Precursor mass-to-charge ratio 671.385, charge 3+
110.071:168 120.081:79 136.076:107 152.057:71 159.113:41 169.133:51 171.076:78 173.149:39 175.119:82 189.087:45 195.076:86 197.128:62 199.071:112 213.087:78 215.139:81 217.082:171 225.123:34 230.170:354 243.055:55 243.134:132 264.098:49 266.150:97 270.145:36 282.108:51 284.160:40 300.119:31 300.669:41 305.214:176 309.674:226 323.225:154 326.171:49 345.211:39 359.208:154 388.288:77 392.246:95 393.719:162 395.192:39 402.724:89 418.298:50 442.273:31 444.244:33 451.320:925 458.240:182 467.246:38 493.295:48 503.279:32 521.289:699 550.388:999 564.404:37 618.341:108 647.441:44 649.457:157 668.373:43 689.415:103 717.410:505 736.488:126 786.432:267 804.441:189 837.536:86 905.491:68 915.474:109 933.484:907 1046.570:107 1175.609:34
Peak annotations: 550.388 = y2; 451.320 = y1; 933.484 = b6; 521.289 = b2; 717.410 = b4; 786.432 = b5-H2O; 804.441 = b5; 305.214 = whole tag; 217.082 = internal SE; 649.457 = y3; 243.134 = internal EI; 736.488 = y4; 199.071 = internal SE-H2O; 915.474 = b6-H2O; 618.341 = b3; 1046.570 = b7; 689.415 = a4; 266.150 = internal PVS-H2O; 392.246 = b1; 837.536 = y5; 215.139 = internal EI-CO; 171.076 = internal TS-H2O; 905.491 = a6; 197.128 = internal PV; 169.133 = internal PV-CO; 326.171 = internal EPV; 493.295 = a2; 189.087 = internal TS; 284.160 = internal PVS; 225.123 = internal EI-H2O; 1175.609 = b8; 503.279 = b2-H2O
Matches:
  [TMTpro]-SEPVSEIETSVVK[TMTpro] - 0.99
Modified residues: a TMTpro tag on the N-terminus and a TMTpro tag on K13 | Formula: C76[13C]14H152N16[15N]4O30 | Calculated mass: 2011.1334 Da | Explained intensity: 71% | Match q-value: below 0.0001 | From protein: Pleckstrin homology domain-containing family A member 5 (PLEKHA5, Q9HAU0) | Location: 828-840 | Species: Homo sapiens | Residues the ladder does not order: none

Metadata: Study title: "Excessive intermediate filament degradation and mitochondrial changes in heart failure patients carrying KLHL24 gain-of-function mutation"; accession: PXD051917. This sample is of Homo sapiens origin. The proteins underwent trypsin digestion. Mass spectrometer Orbitrap Exploris 480, fragmentation HCD.